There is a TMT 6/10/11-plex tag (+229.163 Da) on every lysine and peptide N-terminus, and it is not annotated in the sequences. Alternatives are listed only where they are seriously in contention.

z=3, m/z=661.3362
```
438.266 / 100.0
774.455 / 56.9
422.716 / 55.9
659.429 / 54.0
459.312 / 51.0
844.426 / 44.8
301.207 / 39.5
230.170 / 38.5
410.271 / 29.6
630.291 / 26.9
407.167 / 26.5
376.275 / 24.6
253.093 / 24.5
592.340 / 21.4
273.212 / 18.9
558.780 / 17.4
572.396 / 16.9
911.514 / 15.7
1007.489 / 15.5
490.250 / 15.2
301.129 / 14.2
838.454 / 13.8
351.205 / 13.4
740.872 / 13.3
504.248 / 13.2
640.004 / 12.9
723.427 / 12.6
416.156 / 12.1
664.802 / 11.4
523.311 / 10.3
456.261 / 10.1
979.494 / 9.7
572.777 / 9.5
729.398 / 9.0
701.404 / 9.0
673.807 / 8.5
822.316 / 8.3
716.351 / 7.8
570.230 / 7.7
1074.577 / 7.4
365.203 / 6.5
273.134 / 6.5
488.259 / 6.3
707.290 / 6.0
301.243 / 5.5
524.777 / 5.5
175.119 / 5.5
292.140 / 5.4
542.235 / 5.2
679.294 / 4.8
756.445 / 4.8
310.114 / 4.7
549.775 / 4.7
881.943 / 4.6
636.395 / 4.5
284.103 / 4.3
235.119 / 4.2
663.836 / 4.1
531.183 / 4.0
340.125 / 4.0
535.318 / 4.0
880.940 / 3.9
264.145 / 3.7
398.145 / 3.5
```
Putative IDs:
1) AHPGHDYHDSIM[+15.9949]K (prob. 99%)
Modified residues: oxidation on M12
Molecular formula: C81[13C]8H134N22[15N]2O25S
Mass error: -0.7 ppm
Intensity explained: 87%
Bond coverage: 12 of 12
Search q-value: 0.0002
Stretches of unproven order: none
Ions assigned: 376.275 (y1) | 523.311 (y2) | 636.395 (y3) | 723.427 (y4) | 838.454 (y5) | 488.259 (y6^2) | 301.207 (b1) | 438.266 (b2) | 535.318 (b3) | 592.340 (b4) | 729.398 (b5) | 365.203 (b5^2) | 844.426 (b6) | 422.716 (b6^2) | 1007.489 (b7) | 504.248 (b7^2) | 572.777 (b8^2) | 630.291 (b9^2) | 673.807 (b10^2) | 459.312 (y2-CH4SO) | 572.396 (y3-CH4SO) | 659.429 (y4-CH4SO) | 774.455 (y5-CH4SO) | 911.514 (y6-CH4SO) | 456.261 (y6-CH4SO^2) | 1074.577 (y7-CH4SO) | 664.802 (b10-H2O^2) | 273.212 (a1) | 410.271 (a2) | 701.404 (a5) | 979.494 (a7) | 640.004 (parent-CH4SO^3) | 235.119 (HP internal) | 253.093 (HD internal) | 273.134 (YH-CO internal) | 292.140 (HPG internal) | 301.129 (YH internal) | 310.114 (GHD internal) | 340.125 (HDS internal) | 407.167 (PGHD internal) | 416.156 (HDY internal) | 531.183 (DYHD internal) | 570.230 (PGHDY internal) | 707.290 (PGHDYH internal) | 230.170 (tag ion)

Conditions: Sample from Drosophila melanogaster. Recorded for this sample: run type: fraction series; strain: w1118; material: thorax (skeletal muscle), male; mixed conditions: age 1 week and 8 weeks; fraction: 12. Proteins were cut into peptides with trypsin. For these measurements the instrument was Orbitrap Fusion and fragmentation was done by HCD.